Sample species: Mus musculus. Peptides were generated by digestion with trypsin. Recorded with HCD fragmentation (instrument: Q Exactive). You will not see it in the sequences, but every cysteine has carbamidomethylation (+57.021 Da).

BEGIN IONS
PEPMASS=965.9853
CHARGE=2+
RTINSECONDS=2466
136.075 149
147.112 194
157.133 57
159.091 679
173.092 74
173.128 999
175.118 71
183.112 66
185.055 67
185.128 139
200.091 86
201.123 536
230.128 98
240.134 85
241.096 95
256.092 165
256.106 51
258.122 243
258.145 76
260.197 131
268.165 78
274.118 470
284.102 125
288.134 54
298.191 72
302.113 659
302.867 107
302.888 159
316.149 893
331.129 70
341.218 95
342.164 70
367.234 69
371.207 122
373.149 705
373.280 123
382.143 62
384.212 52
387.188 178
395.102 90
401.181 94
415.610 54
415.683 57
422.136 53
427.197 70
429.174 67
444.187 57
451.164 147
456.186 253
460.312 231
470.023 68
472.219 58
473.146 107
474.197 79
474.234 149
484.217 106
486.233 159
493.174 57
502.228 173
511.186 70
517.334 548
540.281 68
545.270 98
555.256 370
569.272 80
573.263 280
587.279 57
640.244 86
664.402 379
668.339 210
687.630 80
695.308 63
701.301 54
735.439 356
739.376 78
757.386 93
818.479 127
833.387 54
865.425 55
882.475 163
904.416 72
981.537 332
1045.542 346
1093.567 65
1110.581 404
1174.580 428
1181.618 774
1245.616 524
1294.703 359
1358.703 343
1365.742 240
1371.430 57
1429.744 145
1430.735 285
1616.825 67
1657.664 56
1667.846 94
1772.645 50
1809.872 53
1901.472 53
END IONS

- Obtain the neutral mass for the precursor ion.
  1929.956 Da = 2 × (m/z − 1.00728).

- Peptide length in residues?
  Residues: 17.

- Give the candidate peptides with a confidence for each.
  TVDWALAEYM[Oxidation]AFGSLLK
Match probability: 0.99
Other possibilities: none in contention

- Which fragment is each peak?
  173.128 -> a2, 316.149 -> b3, 1181.618 -> y11-CH4SO, 373.149 -> DWA internal, 159.091 -> immonium W, 302.113 -> DW internal, 517.334 -> y5, 201.123 -> b2, 1245.616 -> y11, 274.118 -> DW-CO internal, 1174.580 -> y10, 1110.581 -> y10-CH4SO, 664.402 -> y6, 555.256 -> b5-H2O, 1294.703 -> y12-CH4SO, 735.439 -> y7, 1045.542 -> y9, 1358.703 -> y12, 981.537 -> y9-CH4SO, 573.263 -> b5, 258.122 -> WA internal, 1365.742 -> y13-CH4SO, 460.312 -> y4, 668.339 -> b6-H2O, 147.112 -> y1, 502.228 -> b4, 882.475 -> y8, 486.233 -> DWAL internal, 474.234 -> a4, 136.075 -> immonium Y, 1429.744 -> y13, 185.128 -> AL internal, 260.197 -> y2, 818.479 -> y8-CH4SO, 373.280 -> y3, 371.207 -> WAL internal, 484.217 -> b4-H2O, 230.128 -> WA-CO internal, 545.270 -> a5, 401.181 -> VDW internal, 757.386 -> b7, 240.134 -> GSL-H2O internal, 739.376 -> b7-H2O, 258.145 -> GSL internal, 511.186 -> AEYM[Oxidation] internal, 183.112 -> b2-H2O, 382.143 -> YM[Oxidation]A internal, 472.219 -> VDWA internal, 157.133 -> AL-CO internal

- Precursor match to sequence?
  Referenced to the computed m/z of 965.9846, the error is +0.7 ppm.

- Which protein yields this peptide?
  2-oxoglutarate dehydrogenase complex component E1 (Ogdh, Q60597), residues 650 to 666; it is shared, with other genes numbering 1.

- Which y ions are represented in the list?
  y1, y2, y3, y4, y5, y6, y7, y8, y9, y10, y11, y12 and y13.